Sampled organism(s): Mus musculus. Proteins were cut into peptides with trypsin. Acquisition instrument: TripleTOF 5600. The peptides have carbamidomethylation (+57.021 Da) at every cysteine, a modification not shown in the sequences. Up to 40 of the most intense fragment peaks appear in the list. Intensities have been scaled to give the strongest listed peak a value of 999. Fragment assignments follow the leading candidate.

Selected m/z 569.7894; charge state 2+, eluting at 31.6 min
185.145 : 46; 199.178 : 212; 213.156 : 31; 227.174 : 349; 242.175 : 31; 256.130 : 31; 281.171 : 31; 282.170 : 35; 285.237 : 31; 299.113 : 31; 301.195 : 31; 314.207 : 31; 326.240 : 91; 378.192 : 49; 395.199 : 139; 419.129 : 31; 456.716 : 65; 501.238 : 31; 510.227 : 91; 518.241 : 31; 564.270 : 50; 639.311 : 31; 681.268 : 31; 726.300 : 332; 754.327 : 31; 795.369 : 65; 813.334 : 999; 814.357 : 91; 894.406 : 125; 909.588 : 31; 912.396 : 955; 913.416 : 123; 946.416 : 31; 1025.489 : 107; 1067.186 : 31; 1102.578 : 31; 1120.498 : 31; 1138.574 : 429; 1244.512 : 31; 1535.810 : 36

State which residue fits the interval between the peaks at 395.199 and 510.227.
The peaks are 115.028 apart, matching aspartate (D) with residue mass 115.027.

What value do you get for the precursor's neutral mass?
1137.564 Da, where the mass equals 2 times (m/z − 1.00728).

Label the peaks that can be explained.
199.178 a2, 227.174 b2, 326.240 b3, 395.199 y3, 510.227 y4, 726.300 y6, 813.334 y7, 894.406 y8-H2O, 912.396 y8, 1025.489 y9

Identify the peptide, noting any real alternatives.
{"LLVSSEDYGR": 0.99}

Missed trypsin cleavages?
It has none.